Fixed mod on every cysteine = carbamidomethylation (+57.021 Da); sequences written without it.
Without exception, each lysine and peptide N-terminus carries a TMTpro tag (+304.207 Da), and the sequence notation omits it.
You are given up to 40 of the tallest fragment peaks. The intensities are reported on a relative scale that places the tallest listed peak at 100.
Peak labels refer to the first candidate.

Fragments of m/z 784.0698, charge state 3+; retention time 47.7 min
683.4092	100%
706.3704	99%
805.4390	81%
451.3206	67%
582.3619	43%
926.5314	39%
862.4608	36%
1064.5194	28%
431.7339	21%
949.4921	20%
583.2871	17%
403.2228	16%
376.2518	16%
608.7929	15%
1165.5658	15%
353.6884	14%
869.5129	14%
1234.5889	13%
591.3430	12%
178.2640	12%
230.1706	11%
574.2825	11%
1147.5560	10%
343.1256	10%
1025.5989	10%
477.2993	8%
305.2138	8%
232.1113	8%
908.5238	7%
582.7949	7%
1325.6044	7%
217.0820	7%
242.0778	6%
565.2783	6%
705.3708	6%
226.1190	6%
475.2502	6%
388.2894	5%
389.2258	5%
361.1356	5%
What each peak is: 451.3206 y(1) +K | 582.3619 y(2) +M | 683.4092 y(3) +T | 869.5129 y(5) +SV | 926.5314 y(6) +G | 1025.5989 y(7) +V | 376.2518 b(1) +A | 477.2993 b(2) +T | 591.3430 b(3) +N | 706.3704 b(4) +D | 805.4390 b(5) +V | 862.4608 b(6) +G | 949.4921 b(7) +S | 1064.5194 b(8) +D | 1165.5658 b(9) +T | 1325.6044 b(10) +C | 908.5238 y(6)-H2O | 1147.5560 b(9)-H2O | 217.0820 internal-DT | 361.1356 internal-GSDT | 305.2138 whole tag
Peptide matches:
1) ATNDVGSDTCVGSVTMK | firm
PTMs: only the fixed ones | Calculated mass: 2349.1801 Da | Matched intensity: 76% | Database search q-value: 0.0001 | Protein: Titin (Ttn, A2ASS6) | Neutral mass: 2349.188 Da | Order not shown by the fragments: S13-V14

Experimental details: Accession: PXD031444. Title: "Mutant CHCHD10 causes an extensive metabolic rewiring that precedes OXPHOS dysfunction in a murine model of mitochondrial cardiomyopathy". The sample analysed here came from Mus musculus. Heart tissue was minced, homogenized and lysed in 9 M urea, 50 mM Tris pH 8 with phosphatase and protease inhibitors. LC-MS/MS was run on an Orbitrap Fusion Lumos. Sample conditions: material: heart. Cleavage enzyme: trypsin. Instrument used: Orbitrap Fusion Lumos. Fragmentation used: HCD.